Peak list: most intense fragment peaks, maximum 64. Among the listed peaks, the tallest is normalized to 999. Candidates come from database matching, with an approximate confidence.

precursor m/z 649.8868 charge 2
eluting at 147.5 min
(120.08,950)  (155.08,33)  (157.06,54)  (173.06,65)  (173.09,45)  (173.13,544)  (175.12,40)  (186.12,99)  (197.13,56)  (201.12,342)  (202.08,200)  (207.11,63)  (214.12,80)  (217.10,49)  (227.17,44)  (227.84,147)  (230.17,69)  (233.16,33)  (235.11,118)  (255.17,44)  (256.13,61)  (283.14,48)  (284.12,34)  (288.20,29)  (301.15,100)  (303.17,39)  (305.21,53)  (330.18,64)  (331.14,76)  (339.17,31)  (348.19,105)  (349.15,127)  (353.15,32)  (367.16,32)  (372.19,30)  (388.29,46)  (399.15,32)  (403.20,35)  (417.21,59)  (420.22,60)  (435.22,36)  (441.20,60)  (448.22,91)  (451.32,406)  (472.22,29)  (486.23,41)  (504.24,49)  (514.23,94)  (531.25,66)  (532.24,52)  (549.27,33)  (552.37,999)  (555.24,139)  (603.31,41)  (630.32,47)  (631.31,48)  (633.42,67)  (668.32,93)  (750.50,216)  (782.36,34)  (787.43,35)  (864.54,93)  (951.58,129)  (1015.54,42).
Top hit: SLFSNVVTK(tmtpro) (99%)
Modifications: a TMTpro tag on K9
Backbone bonds with an ion: 6 of 8
Protein's organism: Homo sapiens
Neutral mass: 1297.759 Da
Order not shown by the fragments: S1-L2
Fragment matches:
120.08 → imm. F
173.13 → a2+
186.12 → int. NV-CO
201.12 → b2+
202.08 → int. SN
207.11 → int. FS-CO
214.12 → int. NV
217.10 → int. FS-H2O
235.11 → int. FS
283.14 → int. SNV-H2O
301.15 → int. SNV
305.21 → cleaved tag
330.18 → b3-H2O+
331.14 → int. FSN-H2O
348.19 → b3+
349.15 → int. FSN
417.21 → b4-H2O+
435.22 → b4+
448.22 → int. FSNV
451.32 → y1+
531.25 → b5-H2O+
532.24 → b5-NH3+
549.27 → b5+
552.37 → y2+
630.32 → b6-H2O+
631.31 → b6-NH3+
633.42 → y3-H2O+
750.50 → y4+
864.54 → y5+
951.58 → y6+

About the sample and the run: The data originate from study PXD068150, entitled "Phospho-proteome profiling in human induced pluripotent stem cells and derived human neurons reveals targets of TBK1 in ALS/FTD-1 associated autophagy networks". The sample material stems from Homo sapiens. Digestion enzyme: trypsin. Fragmentation type: HCD.